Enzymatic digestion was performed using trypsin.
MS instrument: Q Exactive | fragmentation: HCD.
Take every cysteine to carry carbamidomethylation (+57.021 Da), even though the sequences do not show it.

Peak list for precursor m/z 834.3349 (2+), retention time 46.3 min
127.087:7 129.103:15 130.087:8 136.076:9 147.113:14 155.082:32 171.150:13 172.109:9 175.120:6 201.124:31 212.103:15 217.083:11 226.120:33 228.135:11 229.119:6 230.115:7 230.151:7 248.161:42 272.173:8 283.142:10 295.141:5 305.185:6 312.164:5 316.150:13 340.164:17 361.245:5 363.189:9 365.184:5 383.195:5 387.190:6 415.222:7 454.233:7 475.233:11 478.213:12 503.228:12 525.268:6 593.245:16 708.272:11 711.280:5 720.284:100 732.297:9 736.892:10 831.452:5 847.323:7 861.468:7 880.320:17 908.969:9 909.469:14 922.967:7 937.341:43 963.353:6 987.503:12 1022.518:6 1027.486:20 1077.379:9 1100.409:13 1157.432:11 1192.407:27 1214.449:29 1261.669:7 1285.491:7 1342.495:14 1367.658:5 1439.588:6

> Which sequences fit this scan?
- DLPGAGGYGGDDDDDTK (firm, 99%)

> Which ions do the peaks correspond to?
mz,ion
147.113,y1
248.161,y2
363.189,y3
478.213,y4
593.245,y5
708.272,y6
880.320,y8
937.341,y9
1100.409,y10
1157.432,y11
1214.449,y12
1285.491,y13
1342.495,y14
720.284,y15²⁺
229.119,b2
383.195,b4
454.233,b5
129.103,y1-H2O
130.087,y1-NH3
230.151,y2-H2O
711.280,y15-H2O²⁺
365.184,b4-H2O
201.124,a2
127.087,int PG-CO
155.082,int PG
217.083,int DT
226.120,int PGA
283.142,int PGAG
340.164,int PGAGG
503.228,int PGAGGY
136.076,imm Y

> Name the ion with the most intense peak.
m/z 720.284, ion y15²⁺, the last 15 residues (PGAGGYGGDDDDDTK), charge 2+.

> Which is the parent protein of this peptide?
Peroxidase 7 (PER7, Q9SY33, Arabidopsis thaliana), residues 26 to 42 (not unique: other genes encoding it, 3).